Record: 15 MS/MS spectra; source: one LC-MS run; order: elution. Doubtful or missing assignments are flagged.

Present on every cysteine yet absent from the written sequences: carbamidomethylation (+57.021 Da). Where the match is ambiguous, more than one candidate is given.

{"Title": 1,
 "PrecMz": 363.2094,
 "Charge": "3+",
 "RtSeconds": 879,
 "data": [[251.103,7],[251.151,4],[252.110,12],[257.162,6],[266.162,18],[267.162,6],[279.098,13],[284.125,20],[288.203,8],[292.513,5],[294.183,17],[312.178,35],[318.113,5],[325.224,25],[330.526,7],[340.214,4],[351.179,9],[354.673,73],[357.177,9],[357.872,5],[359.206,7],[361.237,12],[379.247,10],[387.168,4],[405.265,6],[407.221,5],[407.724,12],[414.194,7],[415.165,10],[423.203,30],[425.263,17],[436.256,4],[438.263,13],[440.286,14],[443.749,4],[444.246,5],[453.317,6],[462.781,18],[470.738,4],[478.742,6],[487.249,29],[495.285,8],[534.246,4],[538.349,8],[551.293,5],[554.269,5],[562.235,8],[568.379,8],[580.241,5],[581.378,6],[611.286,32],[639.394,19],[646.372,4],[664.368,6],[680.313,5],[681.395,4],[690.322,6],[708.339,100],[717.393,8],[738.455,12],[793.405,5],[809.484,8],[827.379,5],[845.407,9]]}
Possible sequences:
#1 YDLQKPVKP 0.75
Identified fragments: y4+ 440.286 | y5+ 568.379 | y7++ 405.265 | y8++ 462.781 | b2+ 279.098 | y3-H2O+ 325.224 | y6-NH3++ 340.214 | a2+ 251.103

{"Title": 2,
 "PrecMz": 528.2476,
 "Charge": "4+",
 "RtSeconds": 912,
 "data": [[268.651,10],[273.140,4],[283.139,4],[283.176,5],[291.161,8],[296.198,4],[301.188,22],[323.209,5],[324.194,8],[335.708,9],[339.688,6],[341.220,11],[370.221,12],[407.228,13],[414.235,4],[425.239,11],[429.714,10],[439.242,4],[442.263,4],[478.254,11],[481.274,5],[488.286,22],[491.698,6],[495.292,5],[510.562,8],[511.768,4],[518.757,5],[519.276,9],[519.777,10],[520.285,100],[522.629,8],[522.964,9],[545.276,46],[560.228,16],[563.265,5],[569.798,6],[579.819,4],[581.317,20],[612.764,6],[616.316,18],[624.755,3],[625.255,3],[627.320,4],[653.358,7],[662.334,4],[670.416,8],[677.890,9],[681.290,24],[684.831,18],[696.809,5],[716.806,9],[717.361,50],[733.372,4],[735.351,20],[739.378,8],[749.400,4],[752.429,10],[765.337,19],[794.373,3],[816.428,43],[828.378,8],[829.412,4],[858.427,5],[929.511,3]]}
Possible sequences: unidentified

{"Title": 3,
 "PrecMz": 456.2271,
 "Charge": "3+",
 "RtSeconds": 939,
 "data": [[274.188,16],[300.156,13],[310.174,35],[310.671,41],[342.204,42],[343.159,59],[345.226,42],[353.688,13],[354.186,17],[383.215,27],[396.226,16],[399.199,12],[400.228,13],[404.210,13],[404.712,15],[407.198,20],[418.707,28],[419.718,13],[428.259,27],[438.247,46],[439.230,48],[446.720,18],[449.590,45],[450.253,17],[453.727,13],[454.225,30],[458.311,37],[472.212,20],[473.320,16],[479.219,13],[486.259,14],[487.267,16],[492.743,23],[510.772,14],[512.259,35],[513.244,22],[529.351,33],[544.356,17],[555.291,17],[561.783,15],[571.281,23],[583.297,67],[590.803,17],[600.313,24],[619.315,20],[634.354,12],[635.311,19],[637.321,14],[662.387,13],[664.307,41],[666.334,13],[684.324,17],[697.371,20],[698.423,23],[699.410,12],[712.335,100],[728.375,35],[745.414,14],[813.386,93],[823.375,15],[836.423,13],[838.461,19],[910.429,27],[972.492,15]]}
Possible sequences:
#1 IEVDPTEAEAHR 0.99
Chemical formula: C57H91N17O22
Intensity explained: 28%
Organism: Myxococcus xanthus
Identified fragments: y3+ 383.215 | y4+ 512.259 | y5+ 583.297 | y6+ 712.335 | y7+ 813.386 | y7++ 407.198 | y8+ 910.429 | y9++ 513.244 | b3+ 342.204 | y8-H2O++ 446.720 | b6-H2O+ 637.321

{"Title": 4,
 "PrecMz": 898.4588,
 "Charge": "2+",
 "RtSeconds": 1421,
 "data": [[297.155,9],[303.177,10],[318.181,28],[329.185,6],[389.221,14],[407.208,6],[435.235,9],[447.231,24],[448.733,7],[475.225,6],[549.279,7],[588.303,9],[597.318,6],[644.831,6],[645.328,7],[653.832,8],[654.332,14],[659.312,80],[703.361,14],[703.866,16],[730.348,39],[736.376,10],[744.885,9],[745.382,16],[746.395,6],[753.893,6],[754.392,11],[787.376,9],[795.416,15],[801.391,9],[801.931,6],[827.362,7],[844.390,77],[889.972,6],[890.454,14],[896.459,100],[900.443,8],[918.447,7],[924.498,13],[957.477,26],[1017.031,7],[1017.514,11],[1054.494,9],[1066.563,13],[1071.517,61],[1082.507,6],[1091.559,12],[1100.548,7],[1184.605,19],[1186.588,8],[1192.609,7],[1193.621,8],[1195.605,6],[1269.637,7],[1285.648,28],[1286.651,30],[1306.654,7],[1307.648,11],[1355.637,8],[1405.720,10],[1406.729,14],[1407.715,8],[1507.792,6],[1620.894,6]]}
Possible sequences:
#1 LVVECEGLPPVQGN(deam)GAR 0.98
Chemical formula: C76H126N22O26S
Intensity explained: 21%
Organism: Myxococcus xanthus
Identified fragments: y3+ 303.177 | y5+ 475.225 | y9+ 896.459 | y9++ 448.733 | y11+ 1066.563 | y12+ 1195.605 | y13+ 1355.637 | b6+ 730.348 | b8+ 900.443 | b11+ 1193.621

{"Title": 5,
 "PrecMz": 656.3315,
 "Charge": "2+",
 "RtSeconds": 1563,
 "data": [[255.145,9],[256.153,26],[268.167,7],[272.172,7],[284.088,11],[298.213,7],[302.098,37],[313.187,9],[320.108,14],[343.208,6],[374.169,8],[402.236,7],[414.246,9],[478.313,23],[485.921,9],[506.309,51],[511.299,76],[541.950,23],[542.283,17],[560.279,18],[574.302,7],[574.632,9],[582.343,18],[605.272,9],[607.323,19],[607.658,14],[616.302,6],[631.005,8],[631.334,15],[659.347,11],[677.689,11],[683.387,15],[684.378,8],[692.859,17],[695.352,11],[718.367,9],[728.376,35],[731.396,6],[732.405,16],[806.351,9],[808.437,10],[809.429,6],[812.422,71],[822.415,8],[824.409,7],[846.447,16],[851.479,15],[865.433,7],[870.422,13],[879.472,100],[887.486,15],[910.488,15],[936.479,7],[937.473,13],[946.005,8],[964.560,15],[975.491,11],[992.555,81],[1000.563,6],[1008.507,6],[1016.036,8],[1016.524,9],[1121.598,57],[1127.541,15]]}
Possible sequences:
#1 AILAHPEFIEGD 0.99
Chemical formula: C60H90N14O19
Intensity explained: 39%
Organism: Myxococcus xanthus
Identified fragments: y3+ 320.108 | y7+ 806.351 | y10+ 1127.541 | b3+ 298.213 | b5+ 506.309 | b7+ 732.405 | b8+ 879.472 | b9+ 992.555 | b10+ 1121.598 | y3-H2O+ 302.098 | a5+ 478.313 | a8+ 851.479 | a9+ 964.560 | int PEF 374.169

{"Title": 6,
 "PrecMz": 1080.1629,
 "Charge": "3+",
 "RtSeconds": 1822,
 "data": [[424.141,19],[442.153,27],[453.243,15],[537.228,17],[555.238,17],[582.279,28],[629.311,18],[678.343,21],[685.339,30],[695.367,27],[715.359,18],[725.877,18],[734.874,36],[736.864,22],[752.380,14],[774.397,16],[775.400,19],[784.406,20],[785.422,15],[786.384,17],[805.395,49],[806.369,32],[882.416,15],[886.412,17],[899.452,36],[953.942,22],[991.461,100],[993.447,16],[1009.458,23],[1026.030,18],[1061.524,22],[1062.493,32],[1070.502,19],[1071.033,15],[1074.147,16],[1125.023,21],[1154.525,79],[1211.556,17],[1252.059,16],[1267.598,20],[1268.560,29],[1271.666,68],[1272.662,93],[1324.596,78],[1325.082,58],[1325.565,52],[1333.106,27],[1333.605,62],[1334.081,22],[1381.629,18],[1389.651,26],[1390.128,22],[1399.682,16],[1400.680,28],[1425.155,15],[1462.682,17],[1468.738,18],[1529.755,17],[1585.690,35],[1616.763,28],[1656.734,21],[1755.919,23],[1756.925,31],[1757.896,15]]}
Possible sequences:
#1 EAN(deam)GSIQCQTLQHLACTGLYGEGGTGWATR selected as M+1 0.90
Chemical formula: C135H209N41O48S2
Intensity explained: 34%
Organism: Myxococcus xanthus
Identified fragments: y8+ 805.395 | y10+ 991.461 | y11+ 1154.525 | y12+ 1267.598 | y15+ 1585.690 | y16+ 1656.734 | y18++ 953.942 | y21++ 1125.023 | y24++ 1333.106 | y25++ 1389.651 | b25++ 1324.596 | y19-NH3++ 1009.458 | b5-H2O+ 442.153 | b6-H2O+ 555.238 | precursor-NH3+++ 1074.147 | y24++ isotope 1333.605

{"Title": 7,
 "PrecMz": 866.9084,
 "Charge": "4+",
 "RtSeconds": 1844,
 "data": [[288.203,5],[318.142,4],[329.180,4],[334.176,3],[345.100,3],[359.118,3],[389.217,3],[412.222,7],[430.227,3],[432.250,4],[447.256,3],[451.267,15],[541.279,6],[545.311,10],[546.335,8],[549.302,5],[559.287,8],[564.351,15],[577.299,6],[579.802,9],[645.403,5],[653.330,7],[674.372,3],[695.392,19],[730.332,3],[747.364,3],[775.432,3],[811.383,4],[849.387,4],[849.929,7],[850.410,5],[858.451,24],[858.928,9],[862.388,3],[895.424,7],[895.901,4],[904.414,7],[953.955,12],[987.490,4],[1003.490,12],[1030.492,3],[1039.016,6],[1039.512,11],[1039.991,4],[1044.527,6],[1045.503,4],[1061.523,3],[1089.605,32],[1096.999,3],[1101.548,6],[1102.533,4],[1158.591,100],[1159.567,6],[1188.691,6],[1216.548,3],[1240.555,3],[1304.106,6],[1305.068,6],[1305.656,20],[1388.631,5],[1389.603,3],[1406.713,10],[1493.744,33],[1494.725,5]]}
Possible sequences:
#1 IAMTELDTSHDGQHISAVVAN(deam)GDGGEYMLYLR 0.80
Identified fragments: y2+ 288.203 | y3+ 451.267 | y4+ 564.351 | y5+ 695.392 | y6+ 858.451 | y7+ 987.490 | y8+ 1044.527 | y9+ 1101.548 | y10+ 1216.548 | y12+ 1388.631 | y13++ 730.332 | b17++ 904.414 | b18++ 953.955 | b19++ 1003.490 | b20++ 1039.016 | b26++ 1304.106 | b17-H2O++ 895.424 | b17-NH3++ 895.901 | b20-NH3++ 1030.492 | precursor-H2O++++ 862.388 | int AN(deam)GD 359.118 | b20++ isotope 1039.512

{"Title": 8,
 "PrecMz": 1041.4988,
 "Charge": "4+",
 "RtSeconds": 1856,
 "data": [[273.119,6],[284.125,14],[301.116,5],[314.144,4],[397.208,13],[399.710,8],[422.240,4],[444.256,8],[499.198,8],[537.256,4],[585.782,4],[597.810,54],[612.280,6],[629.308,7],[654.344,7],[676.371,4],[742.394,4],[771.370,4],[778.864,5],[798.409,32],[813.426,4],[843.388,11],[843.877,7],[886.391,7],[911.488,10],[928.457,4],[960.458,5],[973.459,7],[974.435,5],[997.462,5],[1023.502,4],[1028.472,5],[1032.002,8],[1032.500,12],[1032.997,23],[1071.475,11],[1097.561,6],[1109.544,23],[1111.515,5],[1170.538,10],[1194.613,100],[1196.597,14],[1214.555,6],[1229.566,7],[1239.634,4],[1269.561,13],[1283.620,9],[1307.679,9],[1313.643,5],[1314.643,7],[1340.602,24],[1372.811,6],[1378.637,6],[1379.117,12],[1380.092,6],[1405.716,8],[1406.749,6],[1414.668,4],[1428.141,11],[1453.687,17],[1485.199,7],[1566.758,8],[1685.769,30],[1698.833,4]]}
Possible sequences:
#1 SGQLYGDAHVWVQDEPPQVDYADGQVIPGELPQEPATR selected as M+1 0.80
#2 SGQLYGDAHVWVQDEPPQVDYADGQ(deam)VIPGELPQEPATR 0.05
The extra dalton could be deamidation or an isotope peak.
Organism: Myxococcus xanthus
Identified fragments (top candidate): y4+ 444.256 | y7+ 798.409 | y7++ 399.710 | y8+ 911.488 | y10+ 1097.561 | y11+ 1194.613 | y11++ 597.810 | y12+ 1307.679 | y12++ 654.344 | y13+ 1406.749 | b3+ 273.119 | b10+ 1028.472 | b11+ 1214.555 | b12+ 1313.643 | b14++ 778.864 | b15+ 1685.769 | b15++ 843.388 | b20++ 1111.515 | b25++ 1378.637 | b26++ 1428.141 | y9-NH3+ 1023.502 | int PGE 284.125 | int DGQ 301.116 | int IPGE 397.208 | int PPQV 422.240 | b12+ isotope 1314.643

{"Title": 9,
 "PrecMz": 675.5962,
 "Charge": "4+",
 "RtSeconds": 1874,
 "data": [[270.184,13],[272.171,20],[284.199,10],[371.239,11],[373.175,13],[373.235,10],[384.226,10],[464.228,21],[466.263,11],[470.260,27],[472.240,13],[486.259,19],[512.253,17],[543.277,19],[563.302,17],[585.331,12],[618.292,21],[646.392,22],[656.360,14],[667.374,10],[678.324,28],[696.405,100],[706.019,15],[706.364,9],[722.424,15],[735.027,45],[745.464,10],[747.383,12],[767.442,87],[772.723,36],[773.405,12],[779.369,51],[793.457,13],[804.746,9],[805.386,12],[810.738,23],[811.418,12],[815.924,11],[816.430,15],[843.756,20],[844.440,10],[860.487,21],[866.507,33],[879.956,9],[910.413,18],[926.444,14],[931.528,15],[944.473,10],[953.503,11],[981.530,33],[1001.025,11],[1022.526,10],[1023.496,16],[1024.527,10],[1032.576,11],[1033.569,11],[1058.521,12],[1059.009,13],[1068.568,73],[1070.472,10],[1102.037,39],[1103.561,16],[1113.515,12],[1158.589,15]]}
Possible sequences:
#1 AVVNLSDLEQHFDAGATADVETLRK 0.99
Chemical formula: C116H187N33O41
Intensity explained: 32%
Organism: Myxococcus xanthus
Identified fragments: y5+ 646.392 | y6+ 745.464 | y6++ 373.235 | y7+ 860.487 | y8+ 931.528 | y8++ 466.263 | y9+ 1032.576 | y14++ 747.383 | y15++ 815.924 | y16++ 879.956 | y17++ 944.473 | y18++ 1001.025 | y19++ 1058.521 | y19+++ 706.019 | y20++ 1102.037 | y20+++ 735.027 | y21++ 1158.589 | y21+++ 772.723 | y22+++ 810.738 | y23+++ 843.756 | b3+ 270.184 | b4+ 384.226 | int TLR 371.239 | y15++ isotope 816.430

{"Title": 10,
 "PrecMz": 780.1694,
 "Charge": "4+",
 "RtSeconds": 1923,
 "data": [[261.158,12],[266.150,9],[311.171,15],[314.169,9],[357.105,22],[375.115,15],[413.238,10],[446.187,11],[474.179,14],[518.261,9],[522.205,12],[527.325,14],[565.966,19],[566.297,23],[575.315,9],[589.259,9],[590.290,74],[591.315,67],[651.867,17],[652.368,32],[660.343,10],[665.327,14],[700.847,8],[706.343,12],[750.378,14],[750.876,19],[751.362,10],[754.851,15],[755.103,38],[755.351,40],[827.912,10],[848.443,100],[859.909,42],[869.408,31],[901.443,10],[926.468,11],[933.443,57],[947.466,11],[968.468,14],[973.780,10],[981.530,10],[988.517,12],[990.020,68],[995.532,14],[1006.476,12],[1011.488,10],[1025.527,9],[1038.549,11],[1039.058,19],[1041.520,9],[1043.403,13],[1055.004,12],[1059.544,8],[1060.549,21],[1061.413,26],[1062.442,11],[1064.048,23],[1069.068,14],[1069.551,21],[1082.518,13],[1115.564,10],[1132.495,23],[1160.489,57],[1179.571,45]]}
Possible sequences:
#1 LAEVLGGIQ(deam)VSAPSVPVVTNVEARPNADASR 0.55
#2 LAEVLGGIQVSAPSVPVVTNVEARPNADASR selected as M+1 0.30
The extra dalton could be deamidation or an isotope peak.
Organism: Myxococcus xanthus
Identified fragments (top candidate): y13++ 700.847 | y14++ 750.378 | y16++ 848.443 | y16+++ 565.966 | y19++ 990.020 | y19+++ 660.343 | y20++ 1025.527 | y21++ 1069.068 | b3+ 314.169 | b4+ 413.238 | y8-NH3+ 869.408 | y21-NH3++ 1060.549 | y16+++ isotope 566.297 | y14++ isotope 750.876

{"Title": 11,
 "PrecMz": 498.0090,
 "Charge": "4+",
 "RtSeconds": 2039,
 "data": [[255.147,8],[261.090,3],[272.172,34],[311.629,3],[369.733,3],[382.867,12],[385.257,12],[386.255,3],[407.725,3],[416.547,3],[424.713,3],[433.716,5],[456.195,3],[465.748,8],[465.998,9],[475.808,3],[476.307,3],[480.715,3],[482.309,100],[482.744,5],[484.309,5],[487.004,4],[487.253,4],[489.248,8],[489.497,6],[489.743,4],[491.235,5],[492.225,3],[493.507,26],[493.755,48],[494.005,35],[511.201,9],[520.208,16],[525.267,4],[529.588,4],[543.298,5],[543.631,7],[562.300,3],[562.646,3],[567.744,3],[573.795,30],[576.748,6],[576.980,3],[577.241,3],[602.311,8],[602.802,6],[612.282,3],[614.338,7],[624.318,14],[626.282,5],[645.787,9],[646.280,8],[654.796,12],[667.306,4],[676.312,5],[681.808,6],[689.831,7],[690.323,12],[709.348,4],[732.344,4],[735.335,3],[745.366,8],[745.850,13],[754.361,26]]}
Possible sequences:
#1 EMTPSAALAEIVGAKPLPR + a calcium ion in place of two protons (+37.947 Da) (site open) 0.40
Identified fragments: y2+ 272.172 | y3+ 385.257 | y4+ 482.309 | y7++ 369.733 | y9++ 475.808 | y16+++ 543.298 | y16++++ 407.725 | y17+++ 576.980 | y18++++ 465.748 | b2+ 261.090 | b15++ 754.361 | y2-NH3+ 255.147 | b15-NH3++ 745.850 | precursor-H2O++++ 493.507 | precursor-NH3++++ 493.755 | y18++++ isotope 465.998 | y9++ isotope 476.307 | precursor-NH3++++ isotope 494.005 | y16+++ isotope 543.631

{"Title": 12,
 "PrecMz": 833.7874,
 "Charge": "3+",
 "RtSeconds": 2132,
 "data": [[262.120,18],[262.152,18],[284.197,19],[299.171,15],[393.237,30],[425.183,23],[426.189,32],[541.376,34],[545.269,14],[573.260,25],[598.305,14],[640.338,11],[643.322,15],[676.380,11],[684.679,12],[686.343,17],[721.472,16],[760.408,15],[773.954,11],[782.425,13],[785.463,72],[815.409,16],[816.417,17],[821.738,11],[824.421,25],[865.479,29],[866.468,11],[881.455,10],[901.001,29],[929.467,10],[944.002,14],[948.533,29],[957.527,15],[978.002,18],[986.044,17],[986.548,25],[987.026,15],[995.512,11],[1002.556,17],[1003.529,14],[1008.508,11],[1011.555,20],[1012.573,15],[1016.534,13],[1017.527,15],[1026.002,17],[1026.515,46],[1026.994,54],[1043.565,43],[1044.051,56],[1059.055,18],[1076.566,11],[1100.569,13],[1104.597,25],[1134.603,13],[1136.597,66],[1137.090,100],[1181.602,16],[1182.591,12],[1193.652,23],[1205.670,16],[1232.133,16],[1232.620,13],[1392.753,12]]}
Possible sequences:
#1 ILGEN(deam)GIAPLKADAWYPM(ox)PALLK selected as M+1 0.90
Chemical formula: C117H184N26O32S
Intensity explained: 42%
Organism: Myxococcus xanthus
Identified fragments: y5+ 541.376 | y7+ 785.463 | y7++ 393.237 | y8+ 948.533 | y9+ 1134.603 | y10+ 1205.670 | y13++ 760.408 | y15++ 865.479 | y16++ 901.001 | y17++ 957.527 | y18++ 986.044 | y19++ 1043.565 | y21++ 1136.597 | b3+ 284.197 | b9+ 866.468 | y21-CH4SO++ 1104.597 | y18++ isotope 986.548 | y21++ isotope 1137.090

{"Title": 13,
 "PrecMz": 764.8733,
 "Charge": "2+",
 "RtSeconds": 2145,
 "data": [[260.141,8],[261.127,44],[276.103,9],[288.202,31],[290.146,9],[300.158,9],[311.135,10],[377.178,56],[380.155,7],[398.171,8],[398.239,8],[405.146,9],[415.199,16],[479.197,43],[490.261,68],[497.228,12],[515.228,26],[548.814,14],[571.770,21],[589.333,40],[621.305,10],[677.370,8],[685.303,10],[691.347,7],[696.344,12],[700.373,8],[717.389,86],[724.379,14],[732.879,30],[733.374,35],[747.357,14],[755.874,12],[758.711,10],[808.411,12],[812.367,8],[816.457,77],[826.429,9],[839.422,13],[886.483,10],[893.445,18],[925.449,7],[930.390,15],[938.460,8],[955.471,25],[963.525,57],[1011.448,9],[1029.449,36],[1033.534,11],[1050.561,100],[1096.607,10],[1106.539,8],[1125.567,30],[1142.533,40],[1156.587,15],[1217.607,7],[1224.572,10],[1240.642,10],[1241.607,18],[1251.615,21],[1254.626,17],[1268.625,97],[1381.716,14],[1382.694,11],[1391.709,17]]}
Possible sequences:
#1 M(ox)LW(diox)SFVQVLSDR 0.90
Chemical formula: C68H105N17O21S
Intensity explained: 56%
Organism: Myxococcus xanthus
Identified fragments: y2+ 290.146 | y3+ 377.178 | y4+ 490.261 | y5+ 589.333 | y6+ 717.389 | y7+ 816.457 | y8+ 963.525 | y9+ 1050.561 | y10+ 1268.625 | y11+ 1381.716 | b2+ 261.127 | b3+ 479.197 | b6+ 812.367 | y9-NH3+ 1033.534 | b3-CH4SO+ 415.199 | precursor-CH4SO++ 732.879 | precursor-H2O++ 755.874 | precursor-CH4SO++ isotope 733.374

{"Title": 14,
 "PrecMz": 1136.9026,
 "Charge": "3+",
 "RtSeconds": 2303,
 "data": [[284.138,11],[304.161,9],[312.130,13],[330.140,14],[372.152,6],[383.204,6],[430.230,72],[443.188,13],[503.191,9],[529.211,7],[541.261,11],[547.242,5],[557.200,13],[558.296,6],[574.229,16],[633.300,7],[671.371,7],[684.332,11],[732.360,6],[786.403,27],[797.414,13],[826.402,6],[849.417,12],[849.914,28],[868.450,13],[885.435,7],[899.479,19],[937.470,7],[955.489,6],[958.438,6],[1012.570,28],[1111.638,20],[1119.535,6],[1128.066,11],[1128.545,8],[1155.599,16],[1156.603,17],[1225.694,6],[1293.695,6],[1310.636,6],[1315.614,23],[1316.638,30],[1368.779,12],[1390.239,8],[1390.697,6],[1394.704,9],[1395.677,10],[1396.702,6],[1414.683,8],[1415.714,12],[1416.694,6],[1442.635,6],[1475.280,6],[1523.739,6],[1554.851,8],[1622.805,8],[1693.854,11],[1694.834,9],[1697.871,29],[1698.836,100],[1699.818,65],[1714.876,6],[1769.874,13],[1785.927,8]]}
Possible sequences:
#1 GGSGAPGTVLASGPDGIEVACGEGSLVLLDLQPEGK selected as M+1 0.99
Chemical formula: C145H239N39O53S
Intensity explained: 44%
Organism: Myxococcus xanthus
Identified fragments: y4+ 430.230 | y5+ 558.296 | y6+ 671.371 | y7+ 786.403 | y8+ 899.479 | y9+ 1012.570 | y10+ 1111.638 | y13+ 1368.779 | y15+ 1554.851 | y16+ 1714.876 | y17+ 1785.927 | b5+ 330.140 | b9+ 684.332 | b10+ 797.414 | b11+ 868.450 | b12+ 955.489 | b17+ 1394.704 | b18+ 1523.739 | b19+ 1622.805 | b20+ 1693.854 | y5-NH3+ 541.261 | y16-NH3+ 1697.871 | y16-NH3++ 849.417 | b5-H2O+ 312.130 | b12-H2O+ 937.470 | y16-NH3++ isotope 849.914

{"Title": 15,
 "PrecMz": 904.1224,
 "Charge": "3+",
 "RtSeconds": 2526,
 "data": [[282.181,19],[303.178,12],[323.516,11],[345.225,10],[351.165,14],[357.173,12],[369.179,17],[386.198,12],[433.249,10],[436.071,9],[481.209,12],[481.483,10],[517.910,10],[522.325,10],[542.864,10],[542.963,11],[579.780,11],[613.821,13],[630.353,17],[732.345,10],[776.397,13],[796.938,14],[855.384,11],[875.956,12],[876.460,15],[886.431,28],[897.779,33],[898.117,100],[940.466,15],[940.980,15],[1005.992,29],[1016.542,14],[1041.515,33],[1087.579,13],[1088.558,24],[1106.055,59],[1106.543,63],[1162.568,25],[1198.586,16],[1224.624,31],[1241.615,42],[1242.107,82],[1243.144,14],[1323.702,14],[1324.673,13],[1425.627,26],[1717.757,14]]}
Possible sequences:
#1 QVSAIEAMEAEGAVVHALSADVADVAR selected as M+1 0.99
Chemical formula: C114H189N33O41S
Intensity explained: 59%
Organism: Myxococcus xanthus
Identified fragments: y3+ 345.225 | y6+ 630.353 | y10+ 1016.542 | y11+ 1087.579 | y12+ 1224.624 | y13+ 1323.702 | y18++ 875.956 | y19++ 940.466 | y20++ 1005.992 | y21++ 1041.515 | y22++ 1106.055 | y23++ 1162.568 | y25++ 1241.615 | b4+ 386.198 | y9-NH3+ 886.431 | b4-NH3+ 369.179 | precursor-H2O+++ 897.779 | precursor-NH3+++ 898.117 | y18++ isotope 876.460 | y25++ isotope 1242.107

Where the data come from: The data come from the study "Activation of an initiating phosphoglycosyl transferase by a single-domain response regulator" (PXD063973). The analysed material came from Myxococcus xanthus DK 1622. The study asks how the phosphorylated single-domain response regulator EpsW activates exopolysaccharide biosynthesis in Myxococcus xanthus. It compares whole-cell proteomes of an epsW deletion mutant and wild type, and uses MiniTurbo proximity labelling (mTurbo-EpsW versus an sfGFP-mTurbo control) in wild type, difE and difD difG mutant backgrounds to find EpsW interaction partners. Enzymatic digestion was performed using trypsin. Which instrument and fragmentation? Orbitrap Exploris 480 and HCD.